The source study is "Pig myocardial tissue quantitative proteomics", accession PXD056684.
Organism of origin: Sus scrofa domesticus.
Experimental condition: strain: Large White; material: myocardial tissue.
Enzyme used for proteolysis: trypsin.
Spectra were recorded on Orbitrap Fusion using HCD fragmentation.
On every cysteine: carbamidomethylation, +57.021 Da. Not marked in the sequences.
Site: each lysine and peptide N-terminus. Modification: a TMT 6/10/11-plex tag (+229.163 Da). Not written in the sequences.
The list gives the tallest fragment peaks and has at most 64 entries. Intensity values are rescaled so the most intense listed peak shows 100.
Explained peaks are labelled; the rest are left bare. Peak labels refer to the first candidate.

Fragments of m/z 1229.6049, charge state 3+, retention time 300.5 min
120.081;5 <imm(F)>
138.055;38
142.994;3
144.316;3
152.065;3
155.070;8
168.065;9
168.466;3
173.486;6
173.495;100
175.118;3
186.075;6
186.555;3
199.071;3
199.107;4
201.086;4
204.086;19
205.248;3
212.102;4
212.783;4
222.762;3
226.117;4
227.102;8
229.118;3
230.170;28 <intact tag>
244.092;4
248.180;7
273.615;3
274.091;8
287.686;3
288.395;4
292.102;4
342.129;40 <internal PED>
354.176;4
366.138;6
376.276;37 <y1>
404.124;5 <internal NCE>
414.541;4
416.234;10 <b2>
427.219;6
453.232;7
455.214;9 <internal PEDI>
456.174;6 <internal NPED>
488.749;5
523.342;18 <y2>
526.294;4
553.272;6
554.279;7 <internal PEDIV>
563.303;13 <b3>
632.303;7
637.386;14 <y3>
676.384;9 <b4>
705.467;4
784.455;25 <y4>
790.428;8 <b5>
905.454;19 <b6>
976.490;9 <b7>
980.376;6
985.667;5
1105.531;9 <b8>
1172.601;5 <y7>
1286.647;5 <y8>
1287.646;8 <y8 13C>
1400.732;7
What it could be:
1. ADFINDAEASDLENPEDIVINCEVFNFK, probability 90%
Elemental formula: C157[13C]8H250N36[15N]2O55S | Theoretical neutral mass: 3685.7864 Da | Bond coverage: 13 of 27 | Residues the ladder does not order: A1-D2, A9-I20, C22-V24